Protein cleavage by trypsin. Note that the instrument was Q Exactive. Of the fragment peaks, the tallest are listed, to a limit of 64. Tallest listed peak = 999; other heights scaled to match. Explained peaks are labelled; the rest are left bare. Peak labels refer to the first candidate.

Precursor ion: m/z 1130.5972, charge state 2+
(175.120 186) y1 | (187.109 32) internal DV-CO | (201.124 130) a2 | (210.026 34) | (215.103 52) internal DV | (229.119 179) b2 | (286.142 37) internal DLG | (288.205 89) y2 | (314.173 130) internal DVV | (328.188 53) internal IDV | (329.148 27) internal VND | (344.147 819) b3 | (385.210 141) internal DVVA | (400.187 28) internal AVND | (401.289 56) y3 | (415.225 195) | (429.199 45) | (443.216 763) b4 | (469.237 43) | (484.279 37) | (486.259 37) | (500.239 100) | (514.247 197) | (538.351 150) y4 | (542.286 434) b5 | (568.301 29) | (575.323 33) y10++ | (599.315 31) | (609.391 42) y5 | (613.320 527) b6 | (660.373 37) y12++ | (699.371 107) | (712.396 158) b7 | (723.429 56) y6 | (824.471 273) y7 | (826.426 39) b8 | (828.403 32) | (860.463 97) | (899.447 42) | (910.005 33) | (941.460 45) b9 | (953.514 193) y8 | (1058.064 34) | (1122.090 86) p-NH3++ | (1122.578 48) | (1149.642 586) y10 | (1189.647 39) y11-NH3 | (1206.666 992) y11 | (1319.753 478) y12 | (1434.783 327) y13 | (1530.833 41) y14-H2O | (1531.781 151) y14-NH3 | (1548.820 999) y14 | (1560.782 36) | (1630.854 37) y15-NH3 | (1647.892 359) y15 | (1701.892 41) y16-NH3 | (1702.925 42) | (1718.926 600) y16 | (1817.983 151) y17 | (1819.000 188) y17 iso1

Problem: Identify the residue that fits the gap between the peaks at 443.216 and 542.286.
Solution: gap=99.070; residue=valine (V); residue mass=99.068

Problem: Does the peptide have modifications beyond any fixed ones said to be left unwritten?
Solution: No, nothing to report.

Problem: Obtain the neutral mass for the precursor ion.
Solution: 2259.180 Da, obtained as 2 × (m/z − 1.00728).

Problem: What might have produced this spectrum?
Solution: DIDVVAVNDLGPVETNAHLLR
Conf.: confident
Could also be: none close

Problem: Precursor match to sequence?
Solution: Compared with the calculated m/z (1130.6002), the error amounts to -2.7 ppm.